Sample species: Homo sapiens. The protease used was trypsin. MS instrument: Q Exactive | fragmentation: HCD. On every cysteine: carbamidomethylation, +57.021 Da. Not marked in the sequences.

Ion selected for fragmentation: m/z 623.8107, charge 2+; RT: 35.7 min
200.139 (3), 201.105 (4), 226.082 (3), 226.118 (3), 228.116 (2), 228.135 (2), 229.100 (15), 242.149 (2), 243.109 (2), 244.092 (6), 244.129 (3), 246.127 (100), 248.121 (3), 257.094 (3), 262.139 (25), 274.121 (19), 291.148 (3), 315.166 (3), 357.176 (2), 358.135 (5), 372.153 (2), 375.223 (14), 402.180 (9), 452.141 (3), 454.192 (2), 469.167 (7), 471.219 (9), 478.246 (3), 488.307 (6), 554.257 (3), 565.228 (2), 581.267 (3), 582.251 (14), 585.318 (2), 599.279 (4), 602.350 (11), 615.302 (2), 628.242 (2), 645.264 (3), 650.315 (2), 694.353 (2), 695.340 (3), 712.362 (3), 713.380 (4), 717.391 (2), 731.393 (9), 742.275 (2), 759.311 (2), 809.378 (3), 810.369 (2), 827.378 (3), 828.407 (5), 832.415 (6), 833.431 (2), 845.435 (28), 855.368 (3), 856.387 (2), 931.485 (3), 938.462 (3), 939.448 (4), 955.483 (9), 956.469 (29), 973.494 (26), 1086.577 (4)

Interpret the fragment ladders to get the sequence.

A precursor at m/z 623.8107 with charge 2+ means a neutral mass of 1245.607 Da.

Starting from water plus a proton (19.018), the y series reads from the C-terminus:
y2 262.139: +243.121 = maybe D + K, or R + S; order not shown
y3 375.223: +113.084 = L/I
y4 488.307: +113.084 = L/I
y5 602.350: +114.043 = N
y6 731.393: +129.043 = E
y7 845.435: +114.042 = N
y8 973.494: +128.059 = Q
y9 1086.577: +113.083 = L/I
Whole peptide (MH+) minus the last y ion: 160.04 = C(+57.02)

The b-ion series, read from the N-terminus, with a start of 1.007 (one proton):
b2 274.121: +273.114 = maybe C(+57.02) + L/I, or S + W; order not shown
b3 402.180: +128.059 = Q
b5 645.264: +243.084 = maybe D + Q, or E + N, or G + W; order not shown
b6 759.311: +114.047 = N

The steps fix CLQNENLL<243.121>, where a mass stands for residues that they leave open. Read L as L or I.

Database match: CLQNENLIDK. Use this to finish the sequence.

Gap 243.121 -> DK (243.122)
Peptide mass: 1245.602 Da (calculated).

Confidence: 99%
Assignments:
int. NL-28	200.139
int. NE-18	226.082
int. NL	228.135
int. LQ	242.149
int. QN	243.109
int. NE	244.092
y2-18	244.129
a2	246.127
y2	262.139
b2	274.121
int. ENL	357.176
int. NEN	358.135
int. QNE	372.153
y3	375.223
b3	402.180
int. NENL	471.219
y8-18(2+)	478.246
y4	488.307
y5-17	585.318
y5	602.350
b5-17	628.242
b5	645.264
y6-18	713.380
y6	731.393
b6-17	742.275
b6	759.311
y7-17	828.407
y7	845.435
b7-17	855.368
y8-18	955.483
y8-17	956.469
y8	973.494
y9	1086.577